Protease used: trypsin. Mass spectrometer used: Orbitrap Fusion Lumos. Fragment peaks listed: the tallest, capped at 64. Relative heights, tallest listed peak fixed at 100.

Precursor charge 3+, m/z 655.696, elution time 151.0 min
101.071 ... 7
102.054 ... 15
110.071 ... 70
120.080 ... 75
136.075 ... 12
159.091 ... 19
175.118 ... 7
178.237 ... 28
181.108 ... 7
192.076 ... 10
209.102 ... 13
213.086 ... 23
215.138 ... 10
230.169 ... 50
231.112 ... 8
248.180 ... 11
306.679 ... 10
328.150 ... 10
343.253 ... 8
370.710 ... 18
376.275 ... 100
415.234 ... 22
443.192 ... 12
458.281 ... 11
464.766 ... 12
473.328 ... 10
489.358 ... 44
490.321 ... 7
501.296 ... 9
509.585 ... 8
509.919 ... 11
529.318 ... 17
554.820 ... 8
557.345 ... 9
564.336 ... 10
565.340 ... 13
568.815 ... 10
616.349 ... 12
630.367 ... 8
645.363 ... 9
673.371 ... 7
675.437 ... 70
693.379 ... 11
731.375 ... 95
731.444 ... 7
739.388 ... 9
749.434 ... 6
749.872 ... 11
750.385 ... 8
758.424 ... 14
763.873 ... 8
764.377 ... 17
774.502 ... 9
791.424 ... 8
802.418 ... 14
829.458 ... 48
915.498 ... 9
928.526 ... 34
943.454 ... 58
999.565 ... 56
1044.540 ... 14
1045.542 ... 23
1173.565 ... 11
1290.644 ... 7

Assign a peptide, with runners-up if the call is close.
(tmt)-LDSADPDFTVWIK(tmt)
How sure: secure, 99%
Alternatives: none found

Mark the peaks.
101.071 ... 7 none
102.054 ... 15 none
110.071 ... 70 none
120.080 ... 75 immonium F
136.075 ... 12 none
159.091 ... 19 immonium W
175.118 ... 7 none
178.237 ... 28 none
181.108 ... 7 none
192.076 ... 10 none
209.102 ... 13 none
213.086 ... 23 none
215.138 ... 10 none
230.169 ... 50 intact tag
231.112 ... 8 none
248.180 ... 11 none
306.679 ... 10 none
328.150 ... 10 none
343.253 ... 8 b1
370.710 ... 18 none
376.275 ... 100 y1
415.234 ... 22 none
443.192 ... 12 none
458.281 ... 11 b2
464.766 ... 12 none
473.328 ... 10 none
489.358 ... 44 y2
490.321 ... 7 none
501.296 ... 9 none
509.585 ... 8 none
509.919 ... 11 none
529.318 ... 17 none
554.820 ... 8 none
557.345 ... 9 none
564.336 ... 10 none
565.340 ... 13 none
568.815 ... 10 none
616.349 ... 12 b4
630.367 ... 8 none
645.363 ... 9 none
673.371 ... 7 none
675.437 ... 70 y3
693.379 ... 11 none
731.375 ... 95 b5
731.444 ... 7 none
739.388 ... 9 none
749.434 ... 6 none
749.872 ... 11 none
750.385 ... 8 none
758.424 ... 14 none
763.873 ... 8 none
764.377 ... 17 none
774.502 ... 9 y4
791.424 ... 8 none
802.418 ... 14 none
829.458 ... 48 none
915.498 ... 9 none
928.526 ... 34 none
943.454 ... 58 b7
999.565 ... 56 none
1044.540 ... 14 none
1045.542 ... 23 none
1173.565 ... 11 b9-H2O
1290.644 ... 7 b10

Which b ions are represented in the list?
b1, b2, b4, b5, b7 and b10.

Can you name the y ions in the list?
y1, y2, y3 and y4.

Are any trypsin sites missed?
No missed cleavages.